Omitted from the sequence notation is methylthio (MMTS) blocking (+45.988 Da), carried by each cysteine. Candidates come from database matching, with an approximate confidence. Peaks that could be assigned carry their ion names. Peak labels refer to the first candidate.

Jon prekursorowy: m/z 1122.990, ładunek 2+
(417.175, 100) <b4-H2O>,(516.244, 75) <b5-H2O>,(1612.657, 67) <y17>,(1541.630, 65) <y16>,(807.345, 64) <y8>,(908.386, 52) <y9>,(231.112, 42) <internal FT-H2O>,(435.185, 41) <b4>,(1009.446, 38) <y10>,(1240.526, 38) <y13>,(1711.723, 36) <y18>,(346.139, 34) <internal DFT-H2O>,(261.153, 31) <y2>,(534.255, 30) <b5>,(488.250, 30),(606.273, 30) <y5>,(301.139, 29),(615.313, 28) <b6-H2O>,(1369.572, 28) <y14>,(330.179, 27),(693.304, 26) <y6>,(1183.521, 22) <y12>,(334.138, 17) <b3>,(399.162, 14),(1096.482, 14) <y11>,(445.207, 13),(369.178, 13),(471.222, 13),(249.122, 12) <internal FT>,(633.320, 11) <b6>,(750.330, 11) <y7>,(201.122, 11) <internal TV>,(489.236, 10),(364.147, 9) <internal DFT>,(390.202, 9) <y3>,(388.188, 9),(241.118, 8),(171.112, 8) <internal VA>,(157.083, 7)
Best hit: ADFTVVAGDEGSSTTGGSSEENK
P(correct): 99%
Elemental formula: C90H141N25O42 | Share of listed intensity explained: 85% | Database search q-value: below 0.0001 | Protein match: DNA ligase 3 (LIG3, P49916) | Residues: 836-858 | Order not shown by the fragments: A1-F3, G8-D9, S19-E20, N22-K23

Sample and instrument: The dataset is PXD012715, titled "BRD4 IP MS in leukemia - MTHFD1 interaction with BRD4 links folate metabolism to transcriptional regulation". Sample from Homo sapiens. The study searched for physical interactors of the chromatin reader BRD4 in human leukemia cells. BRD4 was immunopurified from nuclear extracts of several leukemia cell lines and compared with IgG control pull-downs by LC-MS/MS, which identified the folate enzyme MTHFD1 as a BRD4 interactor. Experimental condition: material: nuclear extract of leukemia cells; extract: BRD4 immunopurification, on-bead digest. Peptides were generated by digestion with trypsin. Instrument: Q Exactive (fragmentation by HCD).